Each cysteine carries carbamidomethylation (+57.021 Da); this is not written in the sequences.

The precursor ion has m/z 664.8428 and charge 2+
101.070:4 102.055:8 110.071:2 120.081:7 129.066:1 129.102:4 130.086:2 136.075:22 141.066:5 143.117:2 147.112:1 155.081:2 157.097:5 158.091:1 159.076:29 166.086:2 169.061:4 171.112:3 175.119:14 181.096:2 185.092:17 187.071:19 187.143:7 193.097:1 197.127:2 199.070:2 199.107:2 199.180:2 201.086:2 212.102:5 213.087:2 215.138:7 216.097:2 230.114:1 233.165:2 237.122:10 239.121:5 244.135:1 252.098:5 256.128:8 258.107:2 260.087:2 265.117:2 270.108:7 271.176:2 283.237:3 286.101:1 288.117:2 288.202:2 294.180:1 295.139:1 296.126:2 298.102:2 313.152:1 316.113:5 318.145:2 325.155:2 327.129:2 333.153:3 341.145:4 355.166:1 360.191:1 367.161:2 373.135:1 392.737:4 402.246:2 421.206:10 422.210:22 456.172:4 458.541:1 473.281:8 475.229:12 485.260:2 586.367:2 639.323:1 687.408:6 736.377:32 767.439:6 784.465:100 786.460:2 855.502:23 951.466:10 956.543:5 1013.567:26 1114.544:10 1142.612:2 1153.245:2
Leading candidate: DAEGTAPTLANLR, confident
Mods: none; Molecular formula: C55H93N17O21; Explained intensity: 55%; Cleavages seen: 11 of 12; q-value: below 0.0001; Precursor neutral mass: 1327.671 Da; Order not fixed by the main ion series: D1-A2
Explained peaks: 102.055 (Imm-E); 158.091 (y1-NH3); 159.076 (a2); 169.061 (b2-H2O); 171.112 (PT-CO internal); 175.119 (y1); 181.096 (PT-H2O internal); 187.071 (b2); 187.143 (TL-CO internal); 197.127 (TL-H2O internal); 199.107 (PT internal); 201.086 (AE internal); 212.102 (GTA-H2O internal); 215.138 (TL internal); 230.114 (GTA internal); 258.107 (AEG internal); 271.176 (y2-NH3); 288.117 (a3); 288.202 (y2); 298.102 (b3-H2O); 316.113 (b3); 373.135 (b4); 392.737 (y7++); 402.246 (y3); 456.172 (b5-H2O); 473.281 (y4); 586.367 (y5); 687.408 (y6); 767.439 (y7-NH3); 784.465 (y7); 855.502 (y8); 956.543 (y9); 1013.567 (y10); 1142.612 (y11)

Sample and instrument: Sample conditions: material: cell pellet. Proteolysis: trypsin. Mass spectrometer: Q Exactive.